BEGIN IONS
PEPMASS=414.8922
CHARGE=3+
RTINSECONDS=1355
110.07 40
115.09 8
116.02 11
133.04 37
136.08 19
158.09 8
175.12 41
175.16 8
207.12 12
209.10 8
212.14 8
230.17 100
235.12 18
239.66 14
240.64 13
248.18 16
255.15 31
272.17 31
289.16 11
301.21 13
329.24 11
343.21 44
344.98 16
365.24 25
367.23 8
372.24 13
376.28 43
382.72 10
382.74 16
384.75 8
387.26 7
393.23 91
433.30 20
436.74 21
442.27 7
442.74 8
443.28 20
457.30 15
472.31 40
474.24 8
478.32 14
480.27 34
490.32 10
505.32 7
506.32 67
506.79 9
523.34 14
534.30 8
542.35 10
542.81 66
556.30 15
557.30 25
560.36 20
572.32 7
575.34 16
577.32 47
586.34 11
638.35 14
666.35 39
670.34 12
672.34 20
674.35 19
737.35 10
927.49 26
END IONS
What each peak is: 110.07 immonium H | 133.04 immonium C(cam) | 136.08 immonium Y | 158.09 y1-NH3 | 175.12 y1 | 207.12 int PH-CO | 209.10 int HA | 230.17 cleaved tag | 235.12 int PH | 240.64 y4^2 | 255.15 y2-NH3 | 272.17 y2 | 289.16 y5^2 | 343.21 y3 | 365.24 a1 | 393.23 b1 | 478.32 a2 | 480.27 y4 | 506.32 b2 | 577.32 y5 | 638.35 a3 | 666.35 b3 | 737.35 y6
Leading candidate: [+229.1629]-YIC[+57.0215]PHAPR (prob. 0.99)
Modifications: a TMT 6/10/11-plex tag on the N-terminus and carbamidomethylation on C3
Molecular formula: C53[13C]4H88N15[15N]O13S
Mass error: +0.5 ppm
Intensity explained: 54%
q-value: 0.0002
Protein match: palmitoyl-protein hydrolase (LYPLA2, A0ABI8AN39)
Protein positions: 183-190
Residues the ladder does not order: none

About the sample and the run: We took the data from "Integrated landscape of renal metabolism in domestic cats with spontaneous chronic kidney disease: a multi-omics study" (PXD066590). Taxon: Felis catus. The sample was digested using trypsin. Instrument: Orbitrap Fusion Lumos.